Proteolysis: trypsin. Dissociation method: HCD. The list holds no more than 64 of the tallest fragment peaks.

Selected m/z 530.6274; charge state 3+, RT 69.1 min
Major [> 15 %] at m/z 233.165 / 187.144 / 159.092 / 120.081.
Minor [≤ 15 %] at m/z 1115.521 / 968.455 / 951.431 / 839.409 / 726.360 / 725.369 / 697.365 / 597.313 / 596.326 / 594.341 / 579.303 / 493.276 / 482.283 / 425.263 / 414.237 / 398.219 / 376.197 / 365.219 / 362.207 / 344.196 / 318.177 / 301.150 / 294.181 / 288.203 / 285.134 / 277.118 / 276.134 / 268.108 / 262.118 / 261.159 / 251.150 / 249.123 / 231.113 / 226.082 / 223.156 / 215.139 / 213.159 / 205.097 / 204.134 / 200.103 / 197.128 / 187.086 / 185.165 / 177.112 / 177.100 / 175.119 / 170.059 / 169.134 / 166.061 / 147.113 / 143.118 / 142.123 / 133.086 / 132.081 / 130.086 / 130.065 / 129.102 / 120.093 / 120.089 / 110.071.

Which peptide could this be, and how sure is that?
FHLPVWLGFGAAFK
Conf.: 0.99

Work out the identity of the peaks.
110.07 = imm H, 120.08 = imm F, 129.10 = y1-H2O+, 130.09 = y1-NH3+, 147.11 = y1+, 159.09 = imm W, 169.13 = internal PV-CO, 177.10 = internal GF-CO, 197.13 = internal PV, 200.10 = internal GAA, 205.10 = internal GF, 223.16 = internal HL-CO, 251.15 = internal HL, 262.12 = internal GFG, 276.13 = internal FGA, 285.13 = b2+, 294.18 = y2+, 365.22 = y3+, 398.22 = b3+, 493.28 = y5+, 594.34 = b5+, 697.37 = y7+
Probably co-isolated: FLTLFENENGHIR, charge 3, m/z 530.61; its peaks: 175.12 = y1+, 261.16 = b2+, 288.20 = y2+, 362.21 = b3+, 425.26 = y3+, 482.28 = y4+, 596.33 = y5+, 725.37 = y6+, 839.41 = y7+, 968.46 = y8+, 1115.52 = y9+